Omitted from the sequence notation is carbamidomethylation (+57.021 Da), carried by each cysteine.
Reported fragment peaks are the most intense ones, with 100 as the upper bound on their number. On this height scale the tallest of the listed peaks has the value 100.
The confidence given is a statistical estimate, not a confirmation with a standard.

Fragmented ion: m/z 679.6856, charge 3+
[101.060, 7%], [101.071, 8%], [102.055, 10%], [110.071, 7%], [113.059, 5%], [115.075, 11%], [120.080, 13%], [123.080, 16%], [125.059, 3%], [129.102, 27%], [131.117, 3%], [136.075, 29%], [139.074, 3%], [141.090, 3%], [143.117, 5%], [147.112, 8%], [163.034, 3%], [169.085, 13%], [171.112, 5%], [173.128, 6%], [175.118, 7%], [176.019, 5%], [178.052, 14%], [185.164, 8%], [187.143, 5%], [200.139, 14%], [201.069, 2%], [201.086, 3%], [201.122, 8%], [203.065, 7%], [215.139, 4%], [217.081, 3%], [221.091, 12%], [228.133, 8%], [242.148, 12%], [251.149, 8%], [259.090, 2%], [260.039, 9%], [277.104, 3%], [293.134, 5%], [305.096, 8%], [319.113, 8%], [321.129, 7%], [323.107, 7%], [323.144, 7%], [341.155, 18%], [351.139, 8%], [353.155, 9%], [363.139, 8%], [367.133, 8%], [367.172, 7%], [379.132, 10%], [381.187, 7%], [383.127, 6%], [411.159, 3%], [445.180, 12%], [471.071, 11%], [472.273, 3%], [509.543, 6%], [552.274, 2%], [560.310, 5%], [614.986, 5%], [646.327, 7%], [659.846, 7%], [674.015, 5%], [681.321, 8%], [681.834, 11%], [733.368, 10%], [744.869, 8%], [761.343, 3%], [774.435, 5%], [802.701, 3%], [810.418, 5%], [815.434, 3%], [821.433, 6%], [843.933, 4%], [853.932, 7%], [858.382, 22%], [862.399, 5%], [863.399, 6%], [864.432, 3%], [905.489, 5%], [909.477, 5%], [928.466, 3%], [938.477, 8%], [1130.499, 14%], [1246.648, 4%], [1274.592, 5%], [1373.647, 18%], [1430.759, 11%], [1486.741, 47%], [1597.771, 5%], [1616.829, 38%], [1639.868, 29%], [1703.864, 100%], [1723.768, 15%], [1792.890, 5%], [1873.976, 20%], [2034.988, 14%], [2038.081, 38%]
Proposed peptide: YGISGELAM(ox)RPVASLSGGQK (0.90)
Modified residues: oxidation on M9
Calculated monoisotopic mass: 2036.0361 Da
Precursor error: -0.5 ppm
Bond coverage: 7 of 19
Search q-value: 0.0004
Protein's organism: Mus musculus
Annotated peaks: immonium Q 101.071 | immonium E 102.055 | y1-H2O 129.102 | immonium Y 136.075 | y1 147.112 | b2 221.091 | precursor-NH3+++ 674.015 | y17-NH3++ 843.933 | y12 1246.648 | y14 1430.759 | y16 1616.829 | y17-CH4SO 1639.868 | y17 1703.864 | y19 1873.976

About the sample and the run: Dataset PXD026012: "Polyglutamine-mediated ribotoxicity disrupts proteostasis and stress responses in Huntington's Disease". The study covers Homo sapiens and Mus musculus. Sample details: method: HCD, Orbitrap MS/MS peak list (MaxQuant). Digestion enzyme: trypsin. Note that fragments of known charge are reported as if singly charged.